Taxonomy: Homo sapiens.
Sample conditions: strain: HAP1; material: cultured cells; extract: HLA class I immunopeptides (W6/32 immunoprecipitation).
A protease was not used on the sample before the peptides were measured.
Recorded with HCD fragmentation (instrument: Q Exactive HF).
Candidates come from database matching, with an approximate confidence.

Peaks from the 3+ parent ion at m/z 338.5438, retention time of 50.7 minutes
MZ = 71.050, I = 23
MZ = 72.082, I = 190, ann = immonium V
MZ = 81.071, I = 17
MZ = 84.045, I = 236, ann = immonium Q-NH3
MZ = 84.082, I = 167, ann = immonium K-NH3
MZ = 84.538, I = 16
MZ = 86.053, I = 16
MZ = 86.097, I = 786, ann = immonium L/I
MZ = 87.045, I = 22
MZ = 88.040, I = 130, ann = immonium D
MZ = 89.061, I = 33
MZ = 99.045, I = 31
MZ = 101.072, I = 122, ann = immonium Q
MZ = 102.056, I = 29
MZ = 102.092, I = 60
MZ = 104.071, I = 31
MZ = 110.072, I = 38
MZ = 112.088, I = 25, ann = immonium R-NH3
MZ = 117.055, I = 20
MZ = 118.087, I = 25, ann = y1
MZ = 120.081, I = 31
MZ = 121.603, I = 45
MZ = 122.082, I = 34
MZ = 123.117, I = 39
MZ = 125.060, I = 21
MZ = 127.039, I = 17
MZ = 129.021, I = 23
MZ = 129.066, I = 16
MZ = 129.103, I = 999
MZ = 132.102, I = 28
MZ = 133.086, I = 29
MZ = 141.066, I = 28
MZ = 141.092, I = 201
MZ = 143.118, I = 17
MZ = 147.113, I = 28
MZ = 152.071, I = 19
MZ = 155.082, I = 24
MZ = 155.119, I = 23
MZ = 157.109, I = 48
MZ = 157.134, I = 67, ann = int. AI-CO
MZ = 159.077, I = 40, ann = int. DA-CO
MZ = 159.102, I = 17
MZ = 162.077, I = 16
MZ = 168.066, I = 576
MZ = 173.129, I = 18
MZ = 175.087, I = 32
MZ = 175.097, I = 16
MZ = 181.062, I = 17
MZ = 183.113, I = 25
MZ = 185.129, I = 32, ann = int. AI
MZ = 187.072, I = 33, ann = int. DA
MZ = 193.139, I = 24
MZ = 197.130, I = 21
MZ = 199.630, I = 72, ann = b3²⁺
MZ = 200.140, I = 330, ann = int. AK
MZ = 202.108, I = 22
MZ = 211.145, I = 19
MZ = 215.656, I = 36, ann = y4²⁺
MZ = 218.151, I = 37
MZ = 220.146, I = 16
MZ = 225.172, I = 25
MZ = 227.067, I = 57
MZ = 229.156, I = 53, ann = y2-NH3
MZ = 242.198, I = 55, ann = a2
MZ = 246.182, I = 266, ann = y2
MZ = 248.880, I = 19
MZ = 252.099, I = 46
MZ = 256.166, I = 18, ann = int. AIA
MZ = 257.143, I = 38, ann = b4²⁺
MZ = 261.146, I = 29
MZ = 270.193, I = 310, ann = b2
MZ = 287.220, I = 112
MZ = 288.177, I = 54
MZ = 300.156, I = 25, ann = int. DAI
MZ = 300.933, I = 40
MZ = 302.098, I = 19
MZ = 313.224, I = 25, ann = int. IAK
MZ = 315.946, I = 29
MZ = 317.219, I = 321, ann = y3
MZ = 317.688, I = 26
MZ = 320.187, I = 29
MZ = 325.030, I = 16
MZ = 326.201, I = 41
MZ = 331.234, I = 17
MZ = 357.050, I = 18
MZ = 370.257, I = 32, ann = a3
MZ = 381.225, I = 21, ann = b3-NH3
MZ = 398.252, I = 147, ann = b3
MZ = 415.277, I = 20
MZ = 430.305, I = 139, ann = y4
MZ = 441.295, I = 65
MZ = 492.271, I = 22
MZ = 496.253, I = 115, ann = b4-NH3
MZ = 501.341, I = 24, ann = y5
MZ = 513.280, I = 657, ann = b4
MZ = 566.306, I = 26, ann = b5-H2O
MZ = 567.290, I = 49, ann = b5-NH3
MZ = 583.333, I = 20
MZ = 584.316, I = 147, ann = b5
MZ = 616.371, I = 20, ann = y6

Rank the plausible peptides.
RLQDAIAKV
Conf.: 99%
Also possible: none close

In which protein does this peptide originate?
Cytospin-A (SPECC1L, Q69YQ0), residues 639 to 647.

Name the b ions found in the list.
b2, b3, b4 and b5.

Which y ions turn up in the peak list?
y1, y2, y3, y4, y5 and y6.